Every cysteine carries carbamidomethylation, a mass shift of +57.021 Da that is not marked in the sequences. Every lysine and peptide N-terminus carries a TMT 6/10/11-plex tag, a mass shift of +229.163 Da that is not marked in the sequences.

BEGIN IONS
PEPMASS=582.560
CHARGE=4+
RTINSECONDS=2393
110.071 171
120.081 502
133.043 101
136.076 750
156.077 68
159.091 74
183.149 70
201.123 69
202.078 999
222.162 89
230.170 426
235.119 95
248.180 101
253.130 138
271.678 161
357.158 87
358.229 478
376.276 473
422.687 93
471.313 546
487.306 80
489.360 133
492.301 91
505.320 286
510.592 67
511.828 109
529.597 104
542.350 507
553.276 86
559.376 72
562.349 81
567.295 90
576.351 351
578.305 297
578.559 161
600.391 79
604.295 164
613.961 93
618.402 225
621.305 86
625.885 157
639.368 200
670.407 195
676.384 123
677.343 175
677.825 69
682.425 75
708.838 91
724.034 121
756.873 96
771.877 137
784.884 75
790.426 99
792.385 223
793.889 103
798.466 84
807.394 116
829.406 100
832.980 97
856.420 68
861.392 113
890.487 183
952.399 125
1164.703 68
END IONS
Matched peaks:
230.170	whole tag
358.229	b1
376.276	y1
471.313	b2
489.360	y2
542.350	b3
578.305	prec-NH3++++
578.559	prec-NH3++++ isotope
670.407	b4
708.838	y11++
756.873	y12-NH3++
784.884	y13-H2O++
793.889	y13++
798.466	b6
829.406	y14++
Call: QIAQAGLMSMVPGTGEIK + a calcium ion in place of two protons (+37.947 Da) (site open)
Chance of being right: 90%

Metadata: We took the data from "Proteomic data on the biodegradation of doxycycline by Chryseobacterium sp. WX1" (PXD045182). The specimen is from Chryseobacterium sp. P567. The sample: strain: WX1; material: cells; time: 24 h; medium: doxycycline degradation medium. Proteins were digested with trypsin. Which instrument and fragmentation? Orbitrap Exploris 480 and HCD.